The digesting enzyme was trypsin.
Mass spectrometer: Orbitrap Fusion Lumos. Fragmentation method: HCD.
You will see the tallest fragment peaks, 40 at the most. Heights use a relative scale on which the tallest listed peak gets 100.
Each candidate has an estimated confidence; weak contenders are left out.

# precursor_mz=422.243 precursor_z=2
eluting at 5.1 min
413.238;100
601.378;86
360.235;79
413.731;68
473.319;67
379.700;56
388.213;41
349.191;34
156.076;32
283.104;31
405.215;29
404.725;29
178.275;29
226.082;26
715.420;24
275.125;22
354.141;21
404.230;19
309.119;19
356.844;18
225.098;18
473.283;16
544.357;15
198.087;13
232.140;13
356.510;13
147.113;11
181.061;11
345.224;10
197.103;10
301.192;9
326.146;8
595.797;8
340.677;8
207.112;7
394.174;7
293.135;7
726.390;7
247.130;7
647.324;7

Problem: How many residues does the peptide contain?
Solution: 8 residues in total.

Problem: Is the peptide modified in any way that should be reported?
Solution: No modification to report.

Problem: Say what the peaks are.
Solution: 147.113 y1, 360.235 y3, 473.319 y4, 544.357 y5, 601.378 y6, 301.192 y6++, 715.420 y7, 349.191 b7++, 225.098 b2-H2O, 226.082 b2-NH3, 283.104 b3-NH3, 354.141 b4-NH3, 340.677 b7-NH3++, 413.238 p-H2O++, 413.731 p-NH3++

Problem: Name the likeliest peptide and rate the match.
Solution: QNGAIGRK [secure, 99%]

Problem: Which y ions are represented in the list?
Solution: y1, y3, y4, y5, y6 and y7.

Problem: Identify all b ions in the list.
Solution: b7.